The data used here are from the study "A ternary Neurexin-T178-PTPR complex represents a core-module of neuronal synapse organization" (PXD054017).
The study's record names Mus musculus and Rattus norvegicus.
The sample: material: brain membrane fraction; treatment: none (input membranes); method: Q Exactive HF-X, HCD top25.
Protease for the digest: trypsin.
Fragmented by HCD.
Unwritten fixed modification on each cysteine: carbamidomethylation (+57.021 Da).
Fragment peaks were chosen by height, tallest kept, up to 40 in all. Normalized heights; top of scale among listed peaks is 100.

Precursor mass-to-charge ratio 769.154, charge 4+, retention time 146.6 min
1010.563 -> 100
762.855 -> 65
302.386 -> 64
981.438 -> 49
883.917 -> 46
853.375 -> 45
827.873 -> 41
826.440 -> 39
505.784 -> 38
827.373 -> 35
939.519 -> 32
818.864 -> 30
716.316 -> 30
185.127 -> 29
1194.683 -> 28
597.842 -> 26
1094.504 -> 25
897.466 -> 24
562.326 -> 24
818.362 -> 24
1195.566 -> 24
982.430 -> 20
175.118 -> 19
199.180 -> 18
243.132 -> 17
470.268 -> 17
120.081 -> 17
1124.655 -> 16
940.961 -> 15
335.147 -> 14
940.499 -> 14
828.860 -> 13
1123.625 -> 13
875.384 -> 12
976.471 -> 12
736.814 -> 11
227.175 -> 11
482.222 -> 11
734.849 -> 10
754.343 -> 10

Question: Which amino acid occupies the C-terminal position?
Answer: Arginine, written R.

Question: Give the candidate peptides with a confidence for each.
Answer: {"VFHESILLAIALLEGGNTTIQHSFFCR": "99%"}

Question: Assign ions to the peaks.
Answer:
m/z 120.081: imm. F
m/z 175.118: y1
m/z 185.127: int LA
m/z 199.180: int IL-CO
m/z 227.175: int IL
m/z 243.132: int LE
m/z 335.147: y2
m/z 470.268: b8++
m/z 482.222: y3
m/z 505.784: b9++
m/z 562.326: b10++
m/z 597.842: b11++
m/z 716.316: y5
m/z 754.343: y13-NH3++
m/z 762.855: y13++
m/z 818.362: y14-H2O++
m/z 818.864: y14-NH3++
m/z 826.440: b7
m/z 827.373: y14++
m/z 827.873: y14++ M+1
m/z 853.375: y6
m/z 875.384: y15-NH3++
m/z 883.917: y15++
m/z 897.466: y24+++
m/z 939.519: b8
m/z 981.438: y7
m/z 982.430: y7 M+1
m/z 1010.563: b9
m/z 1094.504: y8
m/z 1123.625: b10
m/z 1194.683: b11
m/z 1195.566: y9

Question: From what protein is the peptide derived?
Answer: Inositol 1,4,5-trisphosphate-gated calcium channel ITPR1 (Itpr1, P11881, Mus musculus), residues 1819 to 1845 (other genes whose proteins hold it: 1).

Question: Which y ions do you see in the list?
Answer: y1, y2, y3, y5, y6, y7, y8, y9, y13, y14, y15 and y24.

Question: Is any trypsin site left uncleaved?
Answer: No missed sites.

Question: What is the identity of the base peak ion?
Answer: What appears at m/z 1010.563 is b9, namely the first 9 residues (VFHESILLA), charge 1+.